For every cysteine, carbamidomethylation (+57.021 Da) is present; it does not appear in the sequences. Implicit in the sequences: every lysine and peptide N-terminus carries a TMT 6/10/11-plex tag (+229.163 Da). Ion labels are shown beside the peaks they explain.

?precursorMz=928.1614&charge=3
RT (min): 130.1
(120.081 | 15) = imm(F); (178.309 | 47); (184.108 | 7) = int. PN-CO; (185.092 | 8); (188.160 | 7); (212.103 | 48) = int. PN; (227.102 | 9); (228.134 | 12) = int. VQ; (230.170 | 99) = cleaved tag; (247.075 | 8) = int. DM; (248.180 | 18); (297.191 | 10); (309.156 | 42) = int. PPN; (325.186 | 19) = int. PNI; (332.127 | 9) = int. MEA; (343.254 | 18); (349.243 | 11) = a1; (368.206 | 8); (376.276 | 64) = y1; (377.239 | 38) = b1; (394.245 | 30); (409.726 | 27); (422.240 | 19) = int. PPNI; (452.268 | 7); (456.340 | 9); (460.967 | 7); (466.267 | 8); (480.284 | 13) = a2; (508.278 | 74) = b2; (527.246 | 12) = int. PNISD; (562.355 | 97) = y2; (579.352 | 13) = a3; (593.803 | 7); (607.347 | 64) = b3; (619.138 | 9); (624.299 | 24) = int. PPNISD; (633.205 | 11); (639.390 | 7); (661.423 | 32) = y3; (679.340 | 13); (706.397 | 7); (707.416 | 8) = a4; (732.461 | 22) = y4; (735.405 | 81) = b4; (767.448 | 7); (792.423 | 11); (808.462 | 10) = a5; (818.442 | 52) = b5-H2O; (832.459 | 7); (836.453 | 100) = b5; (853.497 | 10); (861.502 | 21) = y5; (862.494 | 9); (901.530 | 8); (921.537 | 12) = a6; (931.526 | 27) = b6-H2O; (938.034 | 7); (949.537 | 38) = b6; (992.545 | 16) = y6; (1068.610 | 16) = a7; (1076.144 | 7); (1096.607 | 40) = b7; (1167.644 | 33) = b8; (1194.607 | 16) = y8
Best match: FMVQTIFAPPNISDMEAVWK
P(correct): 0.99
Lower-ranked matches: n/a
Calculated monoisotopic mass: 2781.4640 Da
Share of listed intensity explained: 79%
Bonds covered: 15 of 19
From protein: Vesicle-associated membrane protein-associated protein A (Vapa, Q9WV55)
Residues: 95-114
Species: Mus musculus
Order not shown by the fragments: P9-I12, S13-D14

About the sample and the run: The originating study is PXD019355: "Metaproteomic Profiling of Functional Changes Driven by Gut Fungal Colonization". The biological source of the sample is Mus musculus. Jejunal tissue lysed by bead-beating, trypsin digested, TMT 6-plex labelled, C18 nanoLC 120 min gradient, Orbitrap Fusion Lumos with MS2 and MS3 (SPS) acquisition. The protein sample was treated with trypsin for digestion. The instrument was Orbitrap Fusion Lumos, and the fragmentation method was HCD.